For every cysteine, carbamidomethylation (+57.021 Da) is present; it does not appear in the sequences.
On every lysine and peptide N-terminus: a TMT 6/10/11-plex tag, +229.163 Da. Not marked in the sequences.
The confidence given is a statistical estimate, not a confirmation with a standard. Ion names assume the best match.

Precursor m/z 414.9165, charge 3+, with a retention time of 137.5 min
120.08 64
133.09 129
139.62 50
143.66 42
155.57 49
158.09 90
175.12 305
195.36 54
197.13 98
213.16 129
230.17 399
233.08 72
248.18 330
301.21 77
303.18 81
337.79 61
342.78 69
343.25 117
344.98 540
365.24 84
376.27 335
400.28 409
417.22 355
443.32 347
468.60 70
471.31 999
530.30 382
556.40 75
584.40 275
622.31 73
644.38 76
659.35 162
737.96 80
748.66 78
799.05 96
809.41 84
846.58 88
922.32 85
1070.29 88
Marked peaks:
175.12  y1 +R
303.18  y2 +Q
417.22  y3 +N
530.30  y4 +L
659.35  y5 +E
343.25  b1 +L
400.28  b2 +G
471.31  b3 +A
584.40  b4 +L
158.09  y1-NH3
443.32  a3
556.40  a4
230.17  cleaved tag
Best hit: LGALELNQR
Posterior probability: 0.99
Share of listed intensity explained: 57% | Protein match: TBC1 domain family member 30 (TBC1D30, Q9Y2I9) | Position in protein: 819-827 | Observed mass: 1241.728 Da | Order taken from the database: none

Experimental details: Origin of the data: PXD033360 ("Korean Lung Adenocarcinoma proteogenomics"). Derived from Homo sapiens. Sample conditions: material: lung tissue; clinical group: never-smoker lung adenocarcinoma without EGFR or ALK alteration; extract: tryptic peptides, high-pH reversed-phase fraction, global proteome; fraction: 8. Digested with trypsin. The fragmentation method was HCD, and the measurements were made on Q Exactive.